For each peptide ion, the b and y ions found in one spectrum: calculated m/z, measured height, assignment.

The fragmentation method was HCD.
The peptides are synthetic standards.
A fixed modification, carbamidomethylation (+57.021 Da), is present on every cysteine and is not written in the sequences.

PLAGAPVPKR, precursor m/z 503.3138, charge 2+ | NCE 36
[175.12,16] y1
[211.14,30] b2
[282.18,8] b3
[298.70,5] y5++
[339.20,9] b4
[398.25,2] y8++
[400.27,12] y3
[410.24,4] b5
[499.34,2] y4
[596.39,58] y5
[667.42,7] y6
[724.45,38] y7
[795.48,100] y8
[908.57,28] y9

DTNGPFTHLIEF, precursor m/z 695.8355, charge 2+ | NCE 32
[166.09,100] y1
[217.08,37] b2
[295.13,18] y2
[331.12,5] b3
[388.15,23] b4
[408.21,4] y3
[435.69,5] b8++
[492.23,5] b9++
[502.27,7] y8++
[658.36,11] y5
[733.32,5] b7
[759.40,9] y6
[870.37,26] b8
[906.47,4] y7
[983.46,58] b9
[1003.52,23] y8
[1060.55,21] y9
[1096.54,46] b10
[1174.59,11] y10
[1225.58,16] b11

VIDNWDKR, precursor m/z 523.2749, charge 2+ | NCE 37
[175.12,31] y1
[213.16,13] b2
[302.66,2] y4++
[303.21,87] y2
[328.19,4] b3
[359.69,8] y5++
[417.20,13] y6++
[418.24,11] y3
[473.74,10] y7++
[604.32,13] y4
[718.36,39] y5
[833.39,100] y6
[946.47,16] y7

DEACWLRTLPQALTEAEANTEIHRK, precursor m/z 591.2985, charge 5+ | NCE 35
[147.11,73] y1
[228.14,6] y5+++
[245.08,100] b2
[277.18,5] y4++
[303.21,30] y2
[316.11,16] b3
[392.23,6] y6++
[440.27,53] y3
[449.25,10] y7++
[466.21,13] b7++
[476.14,8] b4
[484.77,24] y8++
[516.73,17] b8++
[549.29,31] y9++
[553.36,40] y4
[584.81,68] y10++
[649.33,34] y11++
[682.40,28] y5
[699.85,63] y12++
[756.39,10] y13++
[783.45,40] y6
[791.91,9] y14++
[897.49,47] y7
[931.41,12] b7
[968.53,40] y8
[1032.46,23] b8
[1097.57,18] y9
[1145.54,52] b9
[1168.61,20] y10

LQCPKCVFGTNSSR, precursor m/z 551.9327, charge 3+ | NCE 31
[175.12,17] y1
[242.15,45] b2
[262.15,2] y2
[349.18,12] y3
[394.18,7] b6++
[402.18,13] b3
[443.72,2] b7++
[463.23,22] y4
[514.23,2] y9++
[564.27,19] y5
[578.28,23] y10++
[621.30,100] y6
[626.81,25] y11++
[706.82,71] y12++
[768.36,70] y7
[770.85,5] y13++
[787.36,12] b6
[867.43,12] y8
[886.43,15] b7
[1027.46,20] y9
[1033.50,1] b8
[1155.56,4] y10
[1252.61,1] y11

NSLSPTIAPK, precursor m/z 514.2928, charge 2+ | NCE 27
[147.11,3] y1
[202.08,20] b2
[244.17,12] y2
[313.70,5] y6++
[315.17,28] b3
[315.20,8] y3
[357.21,1] y7++
[402.20,9] b4
[428.29,2] y4
[529.33,2] y5
[626.39,48] y6
[713.42,100] y7
[826.50,14] y8
[913.54,4] y9

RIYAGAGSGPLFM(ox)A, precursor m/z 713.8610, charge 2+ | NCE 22
[237.09,81] y2
[270.19,6] b2
[384.16,59] y3
[433.26,12] b3
[465.74,10] b10++
[497.24,1] y4
[504.29,12] b4
[522.29,22] b11++
[561.31,6] b5
[594.30,22] y5
[595.82,64] b12++
[632.35,28] b6
[651.32,21] y6
[669.34,100] b13++
[689.37,10] b7
[738.35,6] y7
[776.40,22] b8
[795.37,16] y8
[833.43,29] b9
[866.41,2] y9
[923.43,7] y10
[930.48,2] b10
[994.47,7] y11
[1043.56,72] b11
[1157.53,4] y12
[1190.63,65] b12

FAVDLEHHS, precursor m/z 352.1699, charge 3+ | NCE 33
[106.05,7] y1
[219.11,23] b2
[243.11,100] y2
[369.16,12] y6++
[380.17,52] y3
[509.21,23] y4
[622.29,22] y5
[737.32,61] y6
[836.39,6] y7

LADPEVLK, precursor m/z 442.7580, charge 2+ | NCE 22
[147.11,2] y1
[185.13,56] b2
[260.20,2] y2
[293.18,2] y5++
[300.16,21] b3
[350.70,5] y6++
[359.27,2] y3
[585.36,57] y5
[625.32,3] b6
[700.39,100] y6
[738.40,2] b7
[771.42,49] y7

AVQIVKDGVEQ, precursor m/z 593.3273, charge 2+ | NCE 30
[147.08,62] y1
[171.11,42] b2
[276.12,19] y2
[299.17,100] b3
[412.26,28] b4
[511.32,10] b5
[675.33,48] y6
[774.40,89] y7
[811.47,7] b8
[887.48,67] y8
[910.54,8] b9
[1015.54,24] y9
[1039.58,9] b10

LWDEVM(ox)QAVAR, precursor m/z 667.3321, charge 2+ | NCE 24
[175.12,8] y1
[246.16,24] y2
[300.17,59] b2
[345.22,12] y3
[395.72,1] y7++
[415.20,17] b3
[416.26,9] y4
[517.75,3] y9++
[544.24,12] b4
[544.32,14] y5
[610.79,26] y10++
[643.31,7] b5
[691.36,39] y6
[790.34,3] b6
[790.42,22] y7
[918.40,2] b7
[919.47,20] y8
[989.44,4] b8
[1034.49,100] y9
[1088.51,5] b9
[1159.55,2] b10
[1220.57,4] y10